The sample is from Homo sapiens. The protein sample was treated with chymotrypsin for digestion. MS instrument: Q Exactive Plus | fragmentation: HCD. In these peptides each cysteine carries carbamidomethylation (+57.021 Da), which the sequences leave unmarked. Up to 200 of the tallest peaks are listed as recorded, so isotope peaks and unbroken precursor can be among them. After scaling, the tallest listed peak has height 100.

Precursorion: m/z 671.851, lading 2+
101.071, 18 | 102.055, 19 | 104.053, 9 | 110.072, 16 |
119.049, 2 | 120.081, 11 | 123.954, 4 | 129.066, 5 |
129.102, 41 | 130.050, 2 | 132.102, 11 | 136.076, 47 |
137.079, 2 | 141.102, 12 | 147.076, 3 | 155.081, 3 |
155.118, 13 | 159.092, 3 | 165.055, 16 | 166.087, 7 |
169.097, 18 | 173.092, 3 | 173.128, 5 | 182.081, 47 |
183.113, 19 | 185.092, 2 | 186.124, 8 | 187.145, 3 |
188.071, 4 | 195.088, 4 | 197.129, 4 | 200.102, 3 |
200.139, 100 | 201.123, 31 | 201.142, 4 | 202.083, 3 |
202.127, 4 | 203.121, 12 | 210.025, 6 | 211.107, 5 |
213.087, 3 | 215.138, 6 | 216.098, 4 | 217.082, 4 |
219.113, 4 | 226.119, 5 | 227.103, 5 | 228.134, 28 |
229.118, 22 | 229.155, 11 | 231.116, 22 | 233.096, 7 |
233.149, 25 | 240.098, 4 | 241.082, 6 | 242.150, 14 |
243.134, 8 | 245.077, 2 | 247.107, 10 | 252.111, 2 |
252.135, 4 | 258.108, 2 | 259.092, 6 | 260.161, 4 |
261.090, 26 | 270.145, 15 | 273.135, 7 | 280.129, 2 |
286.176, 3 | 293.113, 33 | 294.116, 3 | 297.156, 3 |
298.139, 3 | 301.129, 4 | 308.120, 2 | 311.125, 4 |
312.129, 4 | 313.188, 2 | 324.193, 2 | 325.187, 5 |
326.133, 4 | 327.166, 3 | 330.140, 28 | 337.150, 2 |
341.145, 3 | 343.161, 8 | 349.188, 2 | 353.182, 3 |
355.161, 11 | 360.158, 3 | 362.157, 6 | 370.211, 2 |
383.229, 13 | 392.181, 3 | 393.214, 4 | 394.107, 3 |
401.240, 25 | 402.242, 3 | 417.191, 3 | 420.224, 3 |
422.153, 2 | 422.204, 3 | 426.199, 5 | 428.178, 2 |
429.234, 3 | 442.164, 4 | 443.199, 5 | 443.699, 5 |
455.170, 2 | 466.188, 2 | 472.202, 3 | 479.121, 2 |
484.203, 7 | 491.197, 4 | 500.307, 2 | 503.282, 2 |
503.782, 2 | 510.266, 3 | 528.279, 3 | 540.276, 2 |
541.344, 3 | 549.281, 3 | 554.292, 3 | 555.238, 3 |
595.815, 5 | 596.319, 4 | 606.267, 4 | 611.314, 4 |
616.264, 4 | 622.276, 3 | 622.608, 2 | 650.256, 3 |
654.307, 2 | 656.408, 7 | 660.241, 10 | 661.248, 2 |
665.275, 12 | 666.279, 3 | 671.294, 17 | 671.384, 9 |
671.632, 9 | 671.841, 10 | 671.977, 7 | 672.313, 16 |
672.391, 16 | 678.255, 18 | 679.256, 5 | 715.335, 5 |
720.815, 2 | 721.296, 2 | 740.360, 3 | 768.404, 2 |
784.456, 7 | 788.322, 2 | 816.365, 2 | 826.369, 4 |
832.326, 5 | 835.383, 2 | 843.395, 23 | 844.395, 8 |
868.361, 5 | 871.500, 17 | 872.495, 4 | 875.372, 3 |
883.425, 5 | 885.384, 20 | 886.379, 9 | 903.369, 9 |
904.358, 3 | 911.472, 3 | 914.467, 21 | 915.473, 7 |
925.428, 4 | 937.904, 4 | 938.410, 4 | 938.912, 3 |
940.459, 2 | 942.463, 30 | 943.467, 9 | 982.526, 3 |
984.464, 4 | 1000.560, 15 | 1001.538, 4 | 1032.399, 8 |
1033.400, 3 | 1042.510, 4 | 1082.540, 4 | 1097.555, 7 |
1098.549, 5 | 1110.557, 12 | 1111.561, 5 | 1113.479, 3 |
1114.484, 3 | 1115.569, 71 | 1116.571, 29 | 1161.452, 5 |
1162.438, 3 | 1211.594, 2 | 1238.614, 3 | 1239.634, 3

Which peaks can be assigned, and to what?
132.102 [y1 +L], 233.149 [y2 +T], 401.240 [y4 +PA], 500.307 [y5 +V], 656.408 [y6 +R], 871.500 [y8 +SQ], 1115.569 [y10 +DE], 228.134 [b2 +NI], 343.161 [b3 +D], 472.202 [b4 +E], 843.395 [b7 +SQR], 422.204 [b7++], 942.463 [b8 +V], 1110.557 [b10 +PA], 1211.594 [b11 +T], 215.138 [y2-H2O], 286.176 [y3-H2O], 383.229 [y4-H2O], 982.526 [y9-H2O], 1097.555 [y10-H2O], 549.281 [y10-H2O++], 211.107 [b2-NH3], 326.133 [b3-NH3], 826.369 [b7-NH3], 200.139 [a2], 914.467 [a8], 252.135 [int. PAT-H2O], 270.145 [int. PAT], 101.071 [imm. Q], 102.055 [imm. E], 201.142 [a2 M+1], 402.242 [y4 M+1], 844.395 [b7 M+1], 915.473 [a8 M+1], 943.467 [b8 M+1], 1098.549 [y10-H2O M+1], 1111.561 [b10 M+1], 1116.571 [y10 M+1]

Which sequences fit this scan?
NIDESQRVPATL, 0.99

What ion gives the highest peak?
The m/z 200.139 peak is a2, meaning the first 2 residues (NI), charge 1+, minus CO.

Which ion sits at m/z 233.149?
m/z 233.149 is identified as y2, representing the last 2 residues (TL), charge 1+.

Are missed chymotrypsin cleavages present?
None.